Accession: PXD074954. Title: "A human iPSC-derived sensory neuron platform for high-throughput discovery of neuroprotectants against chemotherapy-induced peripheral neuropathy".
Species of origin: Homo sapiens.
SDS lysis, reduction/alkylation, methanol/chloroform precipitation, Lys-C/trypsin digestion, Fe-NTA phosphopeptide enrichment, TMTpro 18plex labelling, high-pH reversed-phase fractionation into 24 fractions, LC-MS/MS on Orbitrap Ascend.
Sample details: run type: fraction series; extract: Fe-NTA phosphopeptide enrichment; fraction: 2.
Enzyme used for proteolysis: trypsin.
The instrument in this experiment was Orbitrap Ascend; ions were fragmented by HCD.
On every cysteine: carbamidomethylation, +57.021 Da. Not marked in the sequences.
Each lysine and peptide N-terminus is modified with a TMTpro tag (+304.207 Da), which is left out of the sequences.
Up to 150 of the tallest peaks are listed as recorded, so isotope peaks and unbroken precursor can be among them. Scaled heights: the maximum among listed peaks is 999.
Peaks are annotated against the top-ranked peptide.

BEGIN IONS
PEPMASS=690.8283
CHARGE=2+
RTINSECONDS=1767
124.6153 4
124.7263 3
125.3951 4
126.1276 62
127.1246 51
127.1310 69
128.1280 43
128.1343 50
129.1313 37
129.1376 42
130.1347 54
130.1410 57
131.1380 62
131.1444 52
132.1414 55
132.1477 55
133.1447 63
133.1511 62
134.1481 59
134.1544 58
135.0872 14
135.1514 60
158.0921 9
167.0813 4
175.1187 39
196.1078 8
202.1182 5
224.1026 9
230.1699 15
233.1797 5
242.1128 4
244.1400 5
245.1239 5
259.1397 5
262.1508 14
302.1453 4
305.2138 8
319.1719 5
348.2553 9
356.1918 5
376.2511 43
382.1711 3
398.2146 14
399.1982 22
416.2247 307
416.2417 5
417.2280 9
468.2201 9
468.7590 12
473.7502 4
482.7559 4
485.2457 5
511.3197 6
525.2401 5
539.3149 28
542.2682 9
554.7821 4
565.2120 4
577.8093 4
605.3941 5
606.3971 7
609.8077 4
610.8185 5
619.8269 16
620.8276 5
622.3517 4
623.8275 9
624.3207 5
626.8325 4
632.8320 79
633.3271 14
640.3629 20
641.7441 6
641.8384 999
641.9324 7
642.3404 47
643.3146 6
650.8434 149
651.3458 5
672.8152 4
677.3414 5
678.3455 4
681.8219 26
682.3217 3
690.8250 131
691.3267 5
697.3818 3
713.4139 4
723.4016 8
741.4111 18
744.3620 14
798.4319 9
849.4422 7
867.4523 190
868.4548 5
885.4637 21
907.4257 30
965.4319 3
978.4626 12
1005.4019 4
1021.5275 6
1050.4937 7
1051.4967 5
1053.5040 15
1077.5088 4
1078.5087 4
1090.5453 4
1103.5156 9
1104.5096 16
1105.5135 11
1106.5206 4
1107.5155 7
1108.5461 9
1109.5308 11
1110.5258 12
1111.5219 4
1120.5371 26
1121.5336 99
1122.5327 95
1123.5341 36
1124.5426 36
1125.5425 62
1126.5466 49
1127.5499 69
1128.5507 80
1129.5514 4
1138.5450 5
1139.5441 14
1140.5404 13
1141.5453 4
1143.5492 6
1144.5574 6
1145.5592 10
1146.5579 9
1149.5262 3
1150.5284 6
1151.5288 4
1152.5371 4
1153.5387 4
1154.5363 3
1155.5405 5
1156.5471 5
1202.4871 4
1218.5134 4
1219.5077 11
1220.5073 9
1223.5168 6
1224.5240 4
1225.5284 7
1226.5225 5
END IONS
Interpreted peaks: 126.13 = reporter ion | 127.12 = reporter ion | 127.13 = reporter ion | 128.13 = reporter ion | 128.13 = reporter ion | 129.13 = reporter ion | 129.14 = reporter ion | 130.13 = reporter ion | 130.14 = reporter ion | 131.14 = reporter ion | 131.14 = reporter ion | 132.14 = reporter ion | 132.15 = reporter ion | 133.14 = reporter ion | 133.15 = reporter ion | 134.15 = reporter ion | 134.15 = reporter ion | 135.15 = reporter ion | 158.09 = y1-NH3 | 175.12 = y1 | 224.10 = internal PGS-H2O | 242.11 = internal PGS | 244.14 = y2-H2O | 245.12 = y2-NH3 | 262.15 = y2 | 302.15 = y3-NH3 | 305.21 = tag ion | 319.17 = y3 | 348.26 = a1 | 376.25 = b1 | 398.21 = y4-H2O | 399.20 = y4-NH3 | 416.22 = y4 | 417.23 = y4 isotope | 485.25 = y5-H3PO4 | 511.32 = a2 | 539.31 = b2 | 542.27 = y6-H3PO4 | 565.21 = y5-H2O | 622.35 = b3-H2O | 640.36 = b3 | 641.84 = parent-H3PO4^2+ | 642.34 = parent-H3PO4^2+ isotope | 643.31 = y7-H3PO4 | 681.82 = parent-H2O^2+ | 682.32 = parent-H2O^2+ isotope | 690.83 = parent^2+ | 691.33 = parent^2+ isotope | 713.41 = a4 | 723.40 = b4-H2O | 741.41 = b4 | 744.36 = y8-H3PO4 | 798.43 = b5 | 867.45 = b6-H3PO4 | 868.45 = b6-H3PO4 isotope | 907.43 = y9-H3PO4 | 965.43 = b6 | 1005.40 = y9 | 1021.53 = b8-H3PO4
Likeliest peptide: AYTTGS[Phospho]PGSR (firm)
Chemical formula: C49[13C]7H91N14[15N]2O22P | Calculated monoisotopic mass: 1379.6407 Da | Error: +1.0 ppm | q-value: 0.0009 | Protein's organism: Homo sapiens | Measured neutral mass: 1379.642 Da